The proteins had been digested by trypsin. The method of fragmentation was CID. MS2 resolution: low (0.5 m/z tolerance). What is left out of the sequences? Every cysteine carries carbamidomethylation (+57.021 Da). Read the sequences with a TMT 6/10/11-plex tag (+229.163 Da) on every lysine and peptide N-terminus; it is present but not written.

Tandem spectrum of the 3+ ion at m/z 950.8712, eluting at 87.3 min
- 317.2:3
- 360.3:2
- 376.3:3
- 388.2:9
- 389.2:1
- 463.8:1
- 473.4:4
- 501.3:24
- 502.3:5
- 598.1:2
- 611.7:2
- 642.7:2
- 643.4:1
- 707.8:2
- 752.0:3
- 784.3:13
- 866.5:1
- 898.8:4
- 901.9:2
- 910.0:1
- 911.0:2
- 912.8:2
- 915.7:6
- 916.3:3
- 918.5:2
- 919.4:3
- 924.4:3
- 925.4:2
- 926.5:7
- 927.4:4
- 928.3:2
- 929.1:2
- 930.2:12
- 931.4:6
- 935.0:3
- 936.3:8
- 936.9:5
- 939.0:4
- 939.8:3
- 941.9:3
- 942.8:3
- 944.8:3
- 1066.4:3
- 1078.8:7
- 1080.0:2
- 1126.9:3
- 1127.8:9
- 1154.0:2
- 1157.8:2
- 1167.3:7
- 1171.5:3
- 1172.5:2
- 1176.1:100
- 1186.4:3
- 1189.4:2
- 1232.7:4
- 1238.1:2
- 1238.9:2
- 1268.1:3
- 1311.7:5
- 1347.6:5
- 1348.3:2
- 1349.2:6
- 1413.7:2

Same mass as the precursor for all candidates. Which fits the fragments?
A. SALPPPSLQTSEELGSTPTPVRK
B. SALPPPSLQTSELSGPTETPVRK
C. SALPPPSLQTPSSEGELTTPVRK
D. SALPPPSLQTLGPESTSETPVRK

A
Tally of matched b and y ions: 19 for A, 15 for B, 14 for C and 13 for D.

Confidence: very strong, 99%
Ions assigned: {"376.3": "y1", "926.5": "y6", "1171.5": "y9", "930.2": "y15++", "1078.8": "y18++", "1176.1": "y20++", "317.2": "b1", "388.2": "b2", "501.3": "b3", "360.3": "a2", "473.4": "a3", "784.3": "y20+++ or b13++", "389.2": "b2 iso1", "502.3": "b3 iso1", "927.4": "y6 iso1", "1172.5": "y9 iso1"}